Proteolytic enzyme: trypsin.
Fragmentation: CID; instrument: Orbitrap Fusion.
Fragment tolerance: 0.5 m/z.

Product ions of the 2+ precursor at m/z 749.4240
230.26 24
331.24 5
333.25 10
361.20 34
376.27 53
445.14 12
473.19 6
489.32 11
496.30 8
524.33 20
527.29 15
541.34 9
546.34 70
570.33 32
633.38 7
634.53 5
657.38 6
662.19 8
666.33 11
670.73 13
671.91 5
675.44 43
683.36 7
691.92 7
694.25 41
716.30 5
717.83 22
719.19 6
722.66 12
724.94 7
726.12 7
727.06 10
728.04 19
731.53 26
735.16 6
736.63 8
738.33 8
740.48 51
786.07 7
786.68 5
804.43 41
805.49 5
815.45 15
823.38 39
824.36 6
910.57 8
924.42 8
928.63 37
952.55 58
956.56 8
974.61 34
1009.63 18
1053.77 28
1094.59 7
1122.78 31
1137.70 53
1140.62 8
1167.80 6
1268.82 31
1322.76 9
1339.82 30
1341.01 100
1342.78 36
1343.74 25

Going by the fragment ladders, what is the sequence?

Precursor record: m/z 749.4240 | charge 2+ | neutral mass 1496.833 Da.

Starting from water plus a proton (19.018), the y series reads from the C-terminus:
y1 376.27: +357.25 = K(+229.16)
y2 489.32: +113.05 = L/I
y3 546.34: +57.02 = G
y4 675.44: +129.10 = E
y5 804.43: +128.99 = E
y? 974.61: +170.18 = maybe A + V, or G + L/I; order not shown
y? 1137.70: +163.09 = Y
From the last y ion to the whole peptide (MH+): 360.14 = M with the terminal +229.16

Beginning at a proton (1.007), read the b ions from the N-terminus:
b1 361.20: +360.19 = M with the terminal +229.16
b2 524.33: +163.13 = Y
b? 694.25: +169.92 = maybe A + V, or G + L/I; order not shown
b? 823.38: +129.13 = E
b? 952.55: +129.17 = E
b? 1009.63: +57.08 = G
The gap from the last b ion to the whole peptide (MH+, less water) is 470.20, which corresponds to maybe K(+229.16) + L/I; order not shown

From these steps alone: (+229.16)-MY[169.92 Da]EEGLK(+229.16). Read L as L or I.

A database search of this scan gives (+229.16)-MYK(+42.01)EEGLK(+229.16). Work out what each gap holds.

169.92 Da is K(+42.01), whose residues add up to 170.106.
Peptide mass: 1496.831 Da (calculated).

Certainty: very strong, 99%
Assignments: y1 (376.27); y2 (489.32); y3 (546.34); y4 (675.44); y5 (804.43); y6 (974.61); y7 (1137.70); b1 (361.20); b2 (524.33); b3 (694.25); b4 (823.38); b5 (952.55); b6 (1009.63); y4-H2O (657.38); y6-H2O (956.56); a1 (333.25); a2 (496.30); a3 (666.33); a7 (1094.59); parent-H2O++ (740.48); b4 iso1 (824.36)